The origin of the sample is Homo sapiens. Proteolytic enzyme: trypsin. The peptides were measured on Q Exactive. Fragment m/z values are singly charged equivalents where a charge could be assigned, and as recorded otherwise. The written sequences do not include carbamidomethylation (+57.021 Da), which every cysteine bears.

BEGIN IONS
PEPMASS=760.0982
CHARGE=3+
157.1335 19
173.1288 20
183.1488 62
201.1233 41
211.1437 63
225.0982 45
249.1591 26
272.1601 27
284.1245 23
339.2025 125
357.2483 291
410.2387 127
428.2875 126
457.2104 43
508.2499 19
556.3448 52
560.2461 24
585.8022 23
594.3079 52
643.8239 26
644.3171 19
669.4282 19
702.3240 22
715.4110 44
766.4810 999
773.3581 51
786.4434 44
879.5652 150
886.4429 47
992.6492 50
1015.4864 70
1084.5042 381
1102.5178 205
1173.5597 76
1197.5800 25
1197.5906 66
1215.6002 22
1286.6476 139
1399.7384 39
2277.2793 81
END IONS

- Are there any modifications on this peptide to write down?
  Negative.

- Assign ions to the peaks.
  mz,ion
357.2483,y(3) +PLK
428.2875,y(4) +A
556.3448,y(5) +Q
669.4282,y(6) +L
766.4810,y(7) +P
879.5652,y(8) +I
992.6492,y(9) +L
702.3240,b(6)
773.3581,b(7) +A
886.4429,b(8) +L
1015.4864,b(9) +E
508.2499,b(9)++
1102.5178,b(10) +S
1215.6002,b(11) +L
1286.6476,b(12) +A
643.8239,b(12)++
1399.7384,b(13) +L
1084.5042,b(10)-H2O
1197.5906,b(11)-H2O
249.1591,a(2)
173.1288,internal SL-CO
183.1488,internal IP-CO
201.1233,internal SL
211.1437,internal IP
225.0982,internal HS
272.1601,internal SAL
339.2025,internal PLQ
410.2387,internal PLQA

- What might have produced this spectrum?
  IYSNHSALESLALIPLQAPLK
Estimated confidence: 98%

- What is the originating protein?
  Phospholipid transfer protein (PLTP, P55058), residues 395 to 415.

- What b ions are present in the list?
  b6, b7, b8, b9, b10, b11, b12 and b13.

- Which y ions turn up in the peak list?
  y3, y4, y5, y6, y7, y8 and y9.